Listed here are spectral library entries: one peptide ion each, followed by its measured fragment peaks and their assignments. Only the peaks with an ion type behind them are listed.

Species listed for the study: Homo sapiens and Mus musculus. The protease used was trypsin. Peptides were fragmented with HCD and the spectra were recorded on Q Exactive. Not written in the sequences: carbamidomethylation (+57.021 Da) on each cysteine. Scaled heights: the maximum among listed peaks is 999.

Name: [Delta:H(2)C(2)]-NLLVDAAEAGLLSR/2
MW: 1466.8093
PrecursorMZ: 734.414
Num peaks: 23
102.055 111 imm E
141.066 31 b1
171.113 29 internal-GL
173.129 32 internal-LS-CO
175.119 279 y1
183.113 94 internal-LS-H2O
201.124 82 internal-LS
226.155 558 a2
242.151 50 internal-AGL
254.150 999 b2
339.241 99 a3
367.234 270 b3
375.239 28 y3
466.304 28 b4
545.343 55 y5
616.383 73 y6
725.907 26 prec-NH3 2+
745.424 83 y7
816.458 90 y8
887.493 171 y9
1002.521 456 y10
1101.592 494 y11
1214.679 161 y12
Conf.: fairly high, 85%